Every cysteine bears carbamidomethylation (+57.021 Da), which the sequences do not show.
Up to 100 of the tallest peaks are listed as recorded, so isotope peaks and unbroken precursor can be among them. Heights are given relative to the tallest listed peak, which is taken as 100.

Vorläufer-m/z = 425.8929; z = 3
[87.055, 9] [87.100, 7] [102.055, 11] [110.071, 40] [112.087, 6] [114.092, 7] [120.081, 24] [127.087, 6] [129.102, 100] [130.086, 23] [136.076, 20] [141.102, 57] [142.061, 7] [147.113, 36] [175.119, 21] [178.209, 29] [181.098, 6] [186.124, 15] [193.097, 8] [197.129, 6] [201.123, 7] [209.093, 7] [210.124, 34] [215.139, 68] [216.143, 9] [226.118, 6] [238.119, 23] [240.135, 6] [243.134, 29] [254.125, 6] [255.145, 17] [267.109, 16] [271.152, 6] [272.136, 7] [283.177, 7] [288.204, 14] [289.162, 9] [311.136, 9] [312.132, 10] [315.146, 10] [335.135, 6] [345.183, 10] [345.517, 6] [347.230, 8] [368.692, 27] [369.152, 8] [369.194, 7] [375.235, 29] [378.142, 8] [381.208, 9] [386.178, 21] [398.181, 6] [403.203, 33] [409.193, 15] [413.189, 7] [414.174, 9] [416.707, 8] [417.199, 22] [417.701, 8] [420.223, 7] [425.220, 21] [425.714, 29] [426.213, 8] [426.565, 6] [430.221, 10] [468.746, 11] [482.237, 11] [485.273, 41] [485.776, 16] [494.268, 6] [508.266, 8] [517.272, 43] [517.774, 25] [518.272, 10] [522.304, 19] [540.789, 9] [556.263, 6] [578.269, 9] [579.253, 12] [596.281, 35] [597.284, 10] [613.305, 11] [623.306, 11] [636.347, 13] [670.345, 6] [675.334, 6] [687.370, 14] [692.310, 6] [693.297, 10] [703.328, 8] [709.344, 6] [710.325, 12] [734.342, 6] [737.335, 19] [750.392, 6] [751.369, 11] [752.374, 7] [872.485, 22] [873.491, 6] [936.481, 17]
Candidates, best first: {"IEPGKQEM[Oxidation]SLK": "very strong, 99%"}
Matched intensity: 36%
Cleavages seen: 7 of 10
Matched peaks: immonium E = 102.055 | y(1)-H2O = 129.102 | y(1)-NH3 = 130.086 | y(1) = 147.113 | a(2) = 215.139 | a(2) iso1 = 216.143 | b(2) = 243.134 | int PGK = 283.177 | y(9) 3+ = 345.183 | y(9) 3+ iso1 = 345.517 | y(3) = 347.230 | precursor-NH3 3+ = 420.223 | y(8) 2+ = 468.746 | y(9)-CH4SO 2+ = 485.273 | y(9)-CH4SO 2+ iso1 = 485.776 | y(4) = 494.268 | y(9) 2+ = 517.272 | y(9) 2+ iso1 = 517.774 | y(9) 2+ iso2 = 518.272 | y(5) = 623.306 | y(6)-CH4SO = 687.370 | y(6)-NH3 = 734.342 | y(6) = 751.369 | y(6) iso1 = 752.374 | y(8)-CH4SO = 872.485 | y(8)-CH4SO iso1 = 873.491 | y(8) = 936.481

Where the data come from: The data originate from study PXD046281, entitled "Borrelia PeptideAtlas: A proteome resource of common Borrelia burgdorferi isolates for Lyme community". Organism: Borreliella burgdorferi. Experimental condition: run type: fraction series; strain: B31-5A4; extract: total proteome, high pH reversed-phase fractionation; fraction: fraction 11.